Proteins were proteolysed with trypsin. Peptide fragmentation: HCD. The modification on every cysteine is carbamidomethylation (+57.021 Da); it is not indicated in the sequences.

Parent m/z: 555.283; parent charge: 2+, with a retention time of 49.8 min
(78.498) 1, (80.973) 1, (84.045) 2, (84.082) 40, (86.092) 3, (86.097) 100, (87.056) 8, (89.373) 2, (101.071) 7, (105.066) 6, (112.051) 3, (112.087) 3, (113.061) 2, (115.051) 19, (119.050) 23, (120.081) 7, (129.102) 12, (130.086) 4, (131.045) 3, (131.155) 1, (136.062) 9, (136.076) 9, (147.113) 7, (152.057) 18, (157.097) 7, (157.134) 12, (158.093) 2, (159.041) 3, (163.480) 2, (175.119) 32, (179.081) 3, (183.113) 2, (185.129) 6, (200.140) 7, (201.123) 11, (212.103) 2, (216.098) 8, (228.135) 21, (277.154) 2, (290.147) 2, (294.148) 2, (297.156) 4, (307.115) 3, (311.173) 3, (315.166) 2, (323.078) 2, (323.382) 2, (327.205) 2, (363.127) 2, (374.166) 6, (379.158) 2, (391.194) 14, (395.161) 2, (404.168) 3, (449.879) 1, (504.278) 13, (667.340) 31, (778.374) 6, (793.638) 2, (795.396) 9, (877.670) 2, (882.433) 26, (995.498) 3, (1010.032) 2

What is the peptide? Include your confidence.
#1 [Carbamyl]-ALSQYLTDR (99%)

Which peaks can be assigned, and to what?
175.12: y1, 290.15: y2, 391.19: y3, 504.28: y4, 667.34: y5, 795.40: y6, 882.43: y7, 115.05: b1, 228.14: b2, 315.17: b3, 158.09: y1-17, 374.17: y3-17, 778.37: y6-17, 297.16: b3-18, 87.06: a1, 200.14: a2, 183.11: internal-LS-18, 201.12: internal-LS, 216.10: internal-SQ, 277.15: internal-YL, 379.16: internal-SQY, 84.05: Imm-Q-17, 86.10: Imm-L/I, 101.07: Imm-Q, 112.09: Imm-R-17, 136.08: Imm-Y